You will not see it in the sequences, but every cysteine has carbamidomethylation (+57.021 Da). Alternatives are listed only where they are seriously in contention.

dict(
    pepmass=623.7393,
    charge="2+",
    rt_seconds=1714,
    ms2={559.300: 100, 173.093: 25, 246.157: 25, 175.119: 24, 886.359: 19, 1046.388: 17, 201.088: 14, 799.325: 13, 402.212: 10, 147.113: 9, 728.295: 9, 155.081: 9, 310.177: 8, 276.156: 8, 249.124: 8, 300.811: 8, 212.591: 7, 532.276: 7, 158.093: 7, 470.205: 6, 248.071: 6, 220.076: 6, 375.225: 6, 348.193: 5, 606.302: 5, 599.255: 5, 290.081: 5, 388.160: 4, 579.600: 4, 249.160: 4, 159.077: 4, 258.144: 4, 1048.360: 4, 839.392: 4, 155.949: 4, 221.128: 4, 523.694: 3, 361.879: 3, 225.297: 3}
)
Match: AECSAEECYK (confidence 0.99)
PTMs: only the fixed ones | Formula: C49H75N13O21S2 | Matched intensity: 31% | Cleavages seen: 8 of 9 | Species: Rattus norvegicus | Stretches of unproven order: A1-E2
Assigned peaks:
173.093,a2
886.359,y7
1046.388,y8
201.088,b2
799.325,y6
147.113,y1
728.295,y5
310.177,y2
470.205,y3
599.255,y4
523.694,y8++

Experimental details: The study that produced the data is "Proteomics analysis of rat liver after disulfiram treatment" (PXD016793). The sample was obtained from Rattus norvegicus. Conditions of this sample: strain: Sprague-Dawley; material: liver; treatment: disulfiram; dose: 100 mg/kg body weight; medium: standard diet; time: 12 weeks. The protein sample was treated with trypsin for digestion. Instrument: Q Exactive, HCD.